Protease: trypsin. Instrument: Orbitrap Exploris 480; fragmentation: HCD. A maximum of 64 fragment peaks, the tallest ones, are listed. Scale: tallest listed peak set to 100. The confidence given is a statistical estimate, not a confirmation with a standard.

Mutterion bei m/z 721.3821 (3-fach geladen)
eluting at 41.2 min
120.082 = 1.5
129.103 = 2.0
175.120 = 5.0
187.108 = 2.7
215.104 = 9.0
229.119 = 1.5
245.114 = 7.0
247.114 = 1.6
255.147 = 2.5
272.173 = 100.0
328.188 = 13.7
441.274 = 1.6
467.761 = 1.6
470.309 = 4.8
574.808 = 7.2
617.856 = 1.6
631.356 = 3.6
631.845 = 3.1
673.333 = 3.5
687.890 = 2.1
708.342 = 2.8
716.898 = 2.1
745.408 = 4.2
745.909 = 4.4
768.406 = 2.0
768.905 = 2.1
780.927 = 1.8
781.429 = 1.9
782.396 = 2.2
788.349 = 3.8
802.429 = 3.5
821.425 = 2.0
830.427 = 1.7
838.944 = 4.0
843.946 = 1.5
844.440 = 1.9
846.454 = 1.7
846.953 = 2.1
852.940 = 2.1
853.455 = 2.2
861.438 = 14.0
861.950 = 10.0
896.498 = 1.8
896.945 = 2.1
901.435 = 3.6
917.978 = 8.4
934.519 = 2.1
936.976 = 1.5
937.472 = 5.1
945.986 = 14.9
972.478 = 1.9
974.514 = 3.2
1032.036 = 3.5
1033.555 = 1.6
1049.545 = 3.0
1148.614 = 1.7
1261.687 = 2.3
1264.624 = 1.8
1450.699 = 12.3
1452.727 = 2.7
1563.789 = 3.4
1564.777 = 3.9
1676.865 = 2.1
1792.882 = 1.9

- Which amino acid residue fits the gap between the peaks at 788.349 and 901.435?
  Observed difference: 113.086. Matching residue: leucine or isoleucine (L/I). Residue mass: 113.084.

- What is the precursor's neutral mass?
  Neutral mass: 2161.124 Da; formula: (m/z − 1.00728) × 3.

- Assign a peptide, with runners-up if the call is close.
  VDLLGEIRHDILDNTADPR
Assignment confidence: firm
Other candidates: -

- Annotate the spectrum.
  y1 at 175.120 | a2 at 187.108 | b2 at 215.104 | internal DL at 229.119 | y2-17 at 255.147 | y2 at 272.173 | b3 at 328.188 | b4 at 441.274 | b10^2 at 574.808 | b11^2 at 631.356 | y6 at 673.333 | b12^2 at 687.890 | b13^2 at 745.408 | b13^2+i at 745.909 | y13^2 at 768.406 | y13^2+i at 768.905 | y7 at 788.349 | b14^2 at 802.429 | b15-18^2 at 843.946 | b15-17^2 at 844.440 | y15^2 at 861.438 | y8 at 901.435 | y16^2 at 917.978 | b17-18^2 at 936.976 | b17-17^2 at 937.472 | b17^2 at 945.986 | y17^2 at 974.514 | y18^2 at 1032.036 | b10 at 1148.614 | b11 at 1261.687

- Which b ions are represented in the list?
  b2, b3, b4, b10, b11, b12, b13, b14 and b17.

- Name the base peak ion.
  At m/z 272.173 the ion is y2, which denotes the last 2 residues (PR), charge 1+.

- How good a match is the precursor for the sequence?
  Calc. m/z 721.3782, error +5.4 ppm.